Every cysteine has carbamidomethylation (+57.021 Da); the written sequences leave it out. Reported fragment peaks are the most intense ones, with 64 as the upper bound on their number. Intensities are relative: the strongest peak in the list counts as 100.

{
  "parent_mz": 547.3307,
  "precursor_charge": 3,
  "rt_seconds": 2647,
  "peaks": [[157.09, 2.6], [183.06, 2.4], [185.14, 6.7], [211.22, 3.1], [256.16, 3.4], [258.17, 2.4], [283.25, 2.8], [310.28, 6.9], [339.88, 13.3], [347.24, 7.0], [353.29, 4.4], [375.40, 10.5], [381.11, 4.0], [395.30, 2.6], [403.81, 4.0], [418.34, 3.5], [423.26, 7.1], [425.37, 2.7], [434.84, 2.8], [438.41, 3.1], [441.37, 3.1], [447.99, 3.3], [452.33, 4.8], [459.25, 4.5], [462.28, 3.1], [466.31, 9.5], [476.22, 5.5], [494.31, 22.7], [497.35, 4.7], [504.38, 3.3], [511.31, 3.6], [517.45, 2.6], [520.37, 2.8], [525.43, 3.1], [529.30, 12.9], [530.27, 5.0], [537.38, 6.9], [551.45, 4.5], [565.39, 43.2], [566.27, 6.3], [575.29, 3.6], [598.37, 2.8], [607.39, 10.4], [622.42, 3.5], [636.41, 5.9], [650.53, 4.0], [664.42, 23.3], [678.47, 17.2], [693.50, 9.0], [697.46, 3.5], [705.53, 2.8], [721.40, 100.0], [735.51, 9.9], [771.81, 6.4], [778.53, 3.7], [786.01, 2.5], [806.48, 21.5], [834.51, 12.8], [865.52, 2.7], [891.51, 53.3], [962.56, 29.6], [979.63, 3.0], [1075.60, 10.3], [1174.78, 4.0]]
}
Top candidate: LAAPIVLAGLGGIFAEK
Conf.: almost certain, 99%
Theoretical neutral mass: 1638.9709 Da
Precursor error: -0.4 ppm
Bond coverage: 13 of 16
Observed mass: 1638.970 Da
Order taken from the database: L1-A2, A15-K17
Interpreted peaks: 157.09 = a2 | 185.14 = b2 | 256.16 = b3 | 258.17 = y2-H2O | 339.88 = b7++ | 347.24 = y3 | 353.29 = b4 | 375.40 = b8++ | 403.81 = b9++ | 466.31 = b5 | 476.22 = y4-H2O | 494.31 = y4 | 517.45 = b12++ | 529.30 = y11-H2O++ | 537.38 = a6 | 565.39 = b6 | 566.27 = b6 iso1 | 607.39 = y5 | 664.42 = y6 | 678.47 = b7 | 721.40 = y7 | 806.48 = b9 | 834.51 = y8 | 891.51 = y9 | 962.56 = y10 | 1075.60 = y11 | 1174.78 = y12

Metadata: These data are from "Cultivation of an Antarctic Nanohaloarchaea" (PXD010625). Recorded for this sample: run type: fraction series; organism: Candidatus Nanohaloarchaeum antarcticus with Halorubrum lacusprofundi (enrichment co-culture); material: cells (whole cell protein extract); extract: SDS-PAGE gel slice, in-gel trypsin digest; fraction: gel slice below 52 kDa. The proteins had been digested by trypsin. The peptides were measured on Orbitrap Fusion Lumos. Expect fragment mass errors of up to 0.5 m/z.